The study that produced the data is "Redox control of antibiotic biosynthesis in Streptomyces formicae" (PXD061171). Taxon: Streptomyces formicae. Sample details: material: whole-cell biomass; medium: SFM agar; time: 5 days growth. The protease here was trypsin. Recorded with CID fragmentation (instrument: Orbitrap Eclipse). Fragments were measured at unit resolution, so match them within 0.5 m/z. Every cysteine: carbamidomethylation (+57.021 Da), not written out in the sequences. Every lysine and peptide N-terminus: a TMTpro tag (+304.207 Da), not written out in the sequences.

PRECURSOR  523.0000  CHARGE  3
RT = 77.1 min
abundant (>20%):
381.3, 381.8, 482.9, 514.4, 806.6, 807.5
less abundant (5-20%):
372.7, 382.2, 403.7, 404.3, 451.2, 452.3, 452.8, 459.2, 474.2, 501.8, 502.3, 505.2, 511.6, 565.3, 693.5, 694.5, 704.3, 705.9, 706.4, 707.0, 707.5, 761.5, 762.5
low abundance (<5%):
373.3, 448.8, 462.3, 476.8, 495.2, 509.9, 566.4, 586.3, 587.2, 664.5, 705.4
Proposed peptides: {"AVAFIPVNK": "99%"}
PTMs: only the fixed ones; Chemical formula: C62[13C]14H125N13[15N]4O17; Calculated monoisotopic mass: 1565.9790 Da; Error: -0.6 ppm; Explained intensity: 50%; Bonds covered: 5 of 8; Protein match: Regulatory protein (KY5_4239c, A0A291QCN5); Order not shown by the fragments: A1-F4
Peaks accounted for:
m/z 451.2: y1
m/z 565.3: y2
m/z 664.5: y3
m/z 761.5: y4
m/z 381.3: y4++
m/z 693.5: b4
m/z 806.6: b5
m/z 403.7: b5++
m/z 501.8: b7++
m/z 566.4: y2 M+1
m/z 694.5: b4 M+1
m/z 762.5: y4 M+1
m/z 807.5: b5 M+1